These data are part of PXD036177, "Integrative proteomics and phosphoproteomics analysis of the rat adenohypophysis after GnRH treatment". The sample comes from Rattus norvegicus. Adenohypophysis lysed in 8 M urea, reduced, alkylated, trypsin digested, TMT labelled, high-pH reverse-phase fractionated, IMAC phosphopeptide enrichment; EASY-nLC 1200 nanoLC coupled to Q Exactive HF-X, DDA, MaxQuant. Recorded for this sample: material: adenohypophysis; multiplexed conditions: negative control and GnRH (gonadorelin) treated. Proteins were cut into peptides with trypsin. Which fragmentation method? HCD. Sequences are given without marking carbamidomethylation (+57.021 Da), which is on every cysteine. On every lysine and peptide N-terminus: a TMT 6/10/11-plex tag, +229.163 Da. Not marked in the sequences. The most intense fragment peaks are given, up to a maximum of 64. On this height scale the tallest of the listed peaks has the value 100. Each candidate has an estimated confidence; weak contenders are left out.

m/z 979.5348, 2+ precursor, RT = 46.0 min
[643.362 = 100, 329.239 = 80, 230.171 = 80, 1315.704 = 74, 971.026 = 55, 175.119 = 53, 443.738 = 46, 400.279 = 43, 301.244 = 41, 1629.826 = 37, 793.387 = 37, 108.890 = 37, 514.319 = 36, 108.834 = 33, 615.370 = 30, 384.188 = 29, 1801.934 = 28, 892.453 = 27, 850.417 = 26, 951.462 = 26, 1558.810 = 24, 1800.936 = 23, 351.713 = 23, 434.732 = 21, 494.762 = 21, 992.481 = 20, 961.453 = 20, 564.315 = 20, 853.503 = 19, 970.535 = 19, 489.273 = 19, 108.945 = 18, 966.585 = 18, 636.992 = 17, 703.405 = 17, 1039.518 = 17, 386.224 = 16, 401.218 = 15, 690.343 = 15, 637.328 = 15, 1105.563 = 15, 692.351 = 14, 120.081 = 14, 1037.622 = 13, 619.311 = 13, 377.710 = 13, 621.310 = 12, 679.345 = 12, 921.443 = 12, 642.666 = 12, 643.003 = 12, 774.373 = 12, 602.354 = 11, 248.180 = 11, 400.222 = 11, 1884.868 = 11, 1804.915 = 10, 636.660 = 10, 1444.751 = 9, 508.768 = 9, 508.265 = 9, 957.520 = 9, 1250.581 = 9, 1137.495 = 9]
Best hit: VANEPILAFTQGSPER
Chance of being right: 0.99
Next best: none close
Formula: C84[13C]4H141N22[15N]O27
Intensity explained: 53%
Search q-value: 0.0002
Measured neutral mass: 1957.055 Da
Order not fixed by the main ion series: P5-I6, T10-S13, P14-E15
Annotation: 120.081 F immonium, 175.119 y1, 230.171 cleaved tag, 301.244 a1, 329.239 b1, 384.188 y3-NH3, 400.279 b2, 401.218 y3, 514.319 b3, 615.370 a4, 643.362 b4, 774.373 y7, 853.503 b6, 921.443 y8, 966.585 b7, 970.535 p-H2O++, 971.026 p-NH3++, 992.481 y9, 1037.622 b8, 1105.563 y10, 1315.704 y12, 1444.751 y13, 1629.826 y15